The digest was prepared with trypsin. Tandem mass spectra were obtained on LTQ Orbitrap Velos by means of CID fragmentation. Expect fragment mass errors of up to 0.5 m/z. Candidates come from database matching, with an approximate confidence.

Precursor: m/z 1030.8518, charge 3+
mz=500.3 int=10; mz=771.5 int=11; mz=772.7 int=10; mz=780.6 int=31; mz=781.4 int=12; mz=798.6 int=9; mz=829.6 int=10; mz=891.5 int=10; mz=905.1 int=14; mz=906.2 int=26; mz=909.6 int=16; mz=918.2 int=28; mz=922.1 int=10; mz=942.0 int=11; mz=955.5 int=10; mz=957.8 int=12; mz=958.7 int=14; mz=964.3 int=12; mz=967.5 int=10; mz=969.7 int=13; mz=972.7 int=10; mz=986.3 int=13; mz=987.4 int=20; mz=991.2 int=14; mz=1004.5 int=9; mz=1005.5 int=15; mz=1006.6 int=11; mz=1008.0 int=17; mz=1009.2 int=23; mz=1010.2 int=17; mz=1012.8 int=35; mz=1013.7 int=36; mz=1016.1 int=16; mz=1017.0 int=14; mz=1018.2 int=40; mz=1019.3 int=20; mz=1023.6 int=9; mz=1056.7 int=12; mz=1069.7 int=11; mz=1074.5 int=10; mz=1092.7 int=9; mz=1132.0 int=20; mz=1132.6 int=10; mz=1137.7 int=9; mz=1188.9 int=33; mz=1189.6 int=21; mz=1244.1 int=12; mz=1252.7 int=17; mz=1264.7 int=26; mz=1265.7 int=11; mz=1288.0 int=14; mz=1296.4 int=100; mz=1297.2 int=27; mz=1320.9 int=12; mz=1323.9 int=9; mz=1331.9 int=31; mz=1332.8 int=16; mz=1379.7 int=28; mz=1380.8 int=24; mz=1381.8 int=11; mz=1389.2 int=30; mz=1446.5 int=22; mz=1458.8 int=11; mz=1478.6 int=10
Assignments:
| m/z | ion |
|---|---|
| 500.3 | b5 |
| 780.6 | y6 |
| 781.4 | y6 isotope |
| 829.6 | b8 or y21-H2O+++ |
| 891.5 | y7-H2O |
| 905.1 | b17-H2O++ |
| 909.6 | y7 |
| 1005.5 | y8-H2O |
| 1006.6 | y8-H2O isotope |
| 1023.6 | y8 |
| 1074.5 | y18++ |
| 1132.0 | y19++ |
| 1188.9 | y20++ |
| 1252.7 | y21++ |
| 1264.7 | y10 |
| 1265.7 | y10 isotope |
| 1296.4 | y22++ |
| 1320.9 | b24++ |
| 1331.9 | y23++ |
| 1379.7 | y11 |
| 1380.8 | y11 isotope |
| 1458.8 | b26++ |
| 1478.6 | y12 |
Ranking:
  SLNNASQNNVSIEKLVDQINESNQYIR (confidence 99%)
Elemental formula: C129H212N40O48 | Calculated mass: 3089.5378 Da | Explained intensity: 41% | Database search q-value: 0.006 | Residues the ladder does not order: S1-N4, V10-L15, Q18-I19, S22-Q24, Y25-I26